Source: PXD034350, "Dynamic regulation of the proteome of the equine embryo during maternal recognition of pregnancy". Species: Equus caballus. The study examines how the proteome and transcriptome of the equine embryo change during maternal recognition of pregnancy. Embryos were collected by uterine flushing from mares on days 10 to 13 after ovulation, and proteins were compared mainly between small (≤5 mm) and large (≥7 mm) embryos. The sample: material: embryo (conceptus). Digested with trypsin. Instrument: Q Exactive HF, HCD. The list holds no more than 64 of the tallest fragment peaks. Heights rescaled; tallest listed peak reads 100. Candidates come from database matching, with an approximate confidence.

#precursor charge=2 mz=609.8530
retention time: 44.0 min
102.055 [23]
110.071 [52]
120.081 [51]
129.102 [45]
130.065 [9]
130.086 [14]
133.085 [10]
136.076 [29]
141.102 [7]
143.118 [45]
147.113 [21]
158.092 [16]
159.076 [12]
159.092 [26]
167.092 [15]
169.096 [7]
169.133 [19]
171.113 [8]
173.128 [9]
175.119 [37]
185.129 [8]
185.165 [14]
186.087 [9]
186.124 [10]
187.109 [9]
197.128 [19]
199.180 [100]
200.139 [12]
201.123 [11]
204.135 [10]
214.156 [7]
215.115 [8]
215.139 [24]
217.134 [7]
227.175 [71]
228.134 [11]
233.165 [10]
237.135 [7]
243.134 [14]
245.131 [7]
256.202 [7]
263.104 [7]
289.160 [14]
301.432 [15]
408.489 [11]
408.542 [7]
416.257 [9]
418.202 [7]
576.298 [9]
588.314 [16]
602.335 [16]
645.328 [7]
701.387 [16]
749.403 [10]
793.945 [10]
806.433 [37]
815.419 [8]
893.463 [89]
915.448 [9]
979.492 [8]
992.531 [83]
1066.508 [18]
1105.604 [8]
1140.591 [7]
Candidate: LLVSGFWGLAR (prob. 0.99)
Elemental formula: C59H91N15O13 | Error: -0.5 ppm | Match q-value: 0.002 | Protein: 7-dehydrocholesterol reductase (DHCR7, F6TQP5) | Organism: Equus caballus
Peak annotations: 120.081 = imm F; 143.118 = GL-CO internal; 158.092 = y1-NH3; 159.092 = imm W; 169.096 = VS-H2O internal; 171.113 = GL internal; 175.119 = y1; 185.129 = LA internal; 187.109 = VS internal; 199.180 = a2; 227.175 = b2; 416.257 = y4; 602.335 = y5; 749.403 = y6; 806.433 = y7; 893.463 = y8; 992.531 = y9; 1105.604 = y10